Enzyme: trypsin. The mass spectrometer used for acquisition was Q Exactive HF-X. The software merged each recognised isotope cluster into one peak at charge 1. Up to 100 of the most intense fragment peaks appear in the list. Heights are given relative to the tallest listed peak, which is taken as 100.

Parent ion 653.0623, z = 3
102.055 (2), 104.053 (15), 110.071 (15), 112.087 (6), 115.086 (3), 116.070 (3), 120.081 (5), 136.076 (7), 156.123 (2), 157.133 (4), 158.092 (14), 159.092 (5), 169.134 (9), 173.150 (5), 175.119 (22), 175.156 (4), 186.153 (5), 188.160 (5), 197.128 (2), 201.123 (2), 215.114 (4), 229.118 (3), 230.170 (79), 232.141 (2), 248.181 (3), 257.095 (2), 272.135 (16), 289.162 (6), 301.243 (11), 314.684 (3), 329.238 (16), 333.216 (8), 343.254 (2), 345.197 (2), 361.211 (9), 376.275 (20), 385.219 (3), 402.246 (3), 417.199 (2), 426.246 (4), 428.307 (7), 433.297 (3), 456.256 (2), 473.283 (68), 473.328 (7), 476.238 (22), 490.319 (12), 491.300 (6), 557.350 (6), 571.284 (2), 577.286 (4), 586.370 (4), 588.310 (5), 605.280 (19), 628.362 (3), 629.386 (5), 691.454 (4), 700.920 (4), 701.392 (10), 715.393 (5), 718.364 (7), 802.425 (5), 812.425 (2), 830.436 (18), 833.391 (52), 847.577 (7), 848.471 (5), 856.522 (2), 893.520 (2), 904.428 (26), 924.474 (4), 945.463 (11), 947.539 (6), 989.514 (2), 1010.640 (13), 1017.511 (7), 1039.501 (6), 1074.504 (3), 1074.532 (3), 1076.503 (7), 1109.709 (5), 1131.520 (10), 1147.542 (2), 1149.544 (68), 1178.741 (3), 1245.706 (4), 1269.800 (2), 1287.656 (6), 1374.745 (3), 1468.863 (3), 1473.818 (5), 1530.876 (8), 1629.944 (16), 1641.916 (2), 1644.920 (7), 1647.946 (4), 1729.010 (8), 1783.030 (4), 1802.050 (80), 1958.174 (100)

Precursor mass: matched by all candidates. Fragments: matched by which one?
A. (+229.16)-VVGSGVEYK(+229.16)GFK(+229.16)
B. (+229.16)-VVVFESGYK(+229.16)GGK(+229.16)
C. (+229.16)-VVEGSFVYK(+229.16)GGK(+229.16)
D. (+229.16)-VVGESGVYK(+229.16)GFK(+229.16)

Candidate C, (+229.16)-VVEGSFVYK(+229.16)GGK(+229.16). The matched b and y ions number 4 for A, 8 for B, 12 for C and 4 for D.

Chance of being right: 99%
Peak labels: 230.17 cleaved tag; 376.28 y1; 329.24 b1; 1010.64 y5; 490.32 y3; 301.24 a1; 428.31 b2; 847.58 y4; 136.08 imm. Y; 557.35 b3; 947.54 b7; 120.08 imm. F; 1109.71 y6; 848.47 b6; 700.92 y9 2+; 433.30 y2; 102.06 imm. E